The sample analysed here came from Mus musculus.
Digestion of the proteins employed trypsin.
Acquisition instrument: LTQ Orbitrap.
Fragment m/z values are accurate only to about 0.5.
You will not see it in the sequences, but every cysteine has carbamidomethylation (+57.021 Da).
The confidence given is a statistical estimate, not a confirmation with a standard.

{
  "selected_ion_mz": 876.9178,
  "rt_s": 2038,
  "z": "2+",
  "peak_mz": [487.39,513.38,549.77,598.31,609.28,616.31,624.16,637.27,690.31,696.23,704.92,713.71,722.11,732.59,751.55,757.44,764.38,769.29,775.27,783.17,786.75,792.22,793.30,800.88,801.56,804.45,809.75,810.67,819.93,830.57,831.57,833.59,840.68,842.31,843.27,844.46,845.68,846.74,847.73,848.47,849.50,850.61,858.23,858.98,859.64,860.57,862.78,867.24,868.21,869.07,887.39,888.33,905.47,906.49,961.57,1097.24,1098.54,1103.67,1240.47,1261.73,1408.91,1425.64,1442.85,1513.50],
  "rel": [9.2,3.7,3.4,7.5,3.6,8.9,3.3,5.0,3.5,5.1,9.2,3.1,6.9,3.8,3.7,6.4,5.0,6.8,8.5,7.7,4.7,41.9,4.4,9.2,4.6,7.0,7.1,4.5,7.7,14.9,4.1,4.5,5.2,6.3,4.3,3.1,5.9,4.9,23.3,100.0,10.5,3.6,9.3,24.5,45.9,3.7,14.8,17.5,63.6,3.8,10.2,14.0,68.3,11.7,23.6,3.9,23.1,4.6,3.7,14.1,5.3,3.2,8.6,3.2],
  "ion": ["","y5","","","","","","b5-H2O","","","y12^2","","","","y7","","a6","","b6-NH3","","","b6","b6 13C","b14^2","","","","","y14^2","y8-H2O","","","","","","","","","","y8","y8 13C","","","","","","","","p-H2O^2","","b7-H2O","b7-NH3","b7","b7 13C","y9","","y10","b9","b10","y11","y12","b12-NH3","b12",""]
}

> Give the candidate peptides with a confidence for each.
NTEFYHIPTHSDASK(+6) 0.99

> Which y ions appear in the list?
y5, y7, y8, y9, y10, y11, y12 and y14.

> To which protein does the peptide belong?
PDZ and LIM domain protein 5 (Pdlim5, Q8CI51), residues 247 to 261.

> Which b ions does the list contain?
b6, b7, b9, b10, b12 and b14.